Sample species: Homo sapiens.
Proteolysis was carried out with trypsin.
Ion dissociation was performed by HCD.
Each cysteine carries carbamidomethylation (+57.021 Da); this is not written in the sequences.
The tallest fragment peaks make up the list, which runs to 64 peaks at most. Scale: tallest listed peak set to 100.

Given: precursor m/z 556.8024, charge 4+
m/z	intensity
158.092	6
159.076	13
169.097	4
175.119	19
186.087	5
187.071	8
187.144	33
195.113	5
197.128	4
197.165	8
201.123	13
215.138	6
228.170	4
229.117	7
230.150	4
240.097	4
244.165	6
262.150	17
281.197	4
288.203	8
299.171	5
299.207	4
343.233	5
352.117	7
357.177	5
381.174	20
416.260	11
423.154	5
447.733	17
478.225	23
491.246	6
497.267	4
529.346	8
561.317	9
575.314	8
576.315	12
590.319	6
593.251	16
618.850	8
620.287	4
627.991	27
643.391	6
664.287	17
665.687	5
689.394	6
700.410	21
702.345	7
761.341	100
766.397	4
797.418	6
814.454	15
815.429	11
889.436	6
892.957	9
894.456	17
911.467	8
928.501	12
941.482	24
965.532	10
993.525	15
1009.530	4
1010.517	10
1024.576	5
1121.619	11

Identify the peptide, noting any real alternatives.
  KTLPGMNRPIQVKPADSESR (99%)

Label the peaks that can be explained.
y7 (761.341) | internal TL-28 (187.144) | y17(3+) (627.991) | y17(2+) (941.482) | y4 (478.225) | y7(2+) (381.174) | y1 (175.119) | y2 (262.150) | y6 (664.287) | y5 (593.251) | internal AD-28 (159.076) | y16(2+) (892.957) | b11(2+) (618.850) | internal AD (187.071) | internal TL (215.138) | y8 (889.436) | y1-17 (158.092) | b3 (343.233) | y18(3+) (665.687) | internal PA (169.097) | internal TL-18 (197.128) | internal VK (228.170) | b2 (230.150)

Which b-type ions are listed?
b2, b3 and b11.

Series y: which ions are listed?
y1, y2, y4, y5, y6, y7, y8, y16, y17 and y18.

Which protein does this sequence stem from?
CUGBP Elav-like family member 3 (CELF3, Q5SZQ8), residues 72 to 91 (not unique: other genes encoding it, 1).

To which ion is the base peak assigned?
You are looking at y7 at m/z 761.341, which corresponds to the last 7 residues (PADSESR), charge 1+.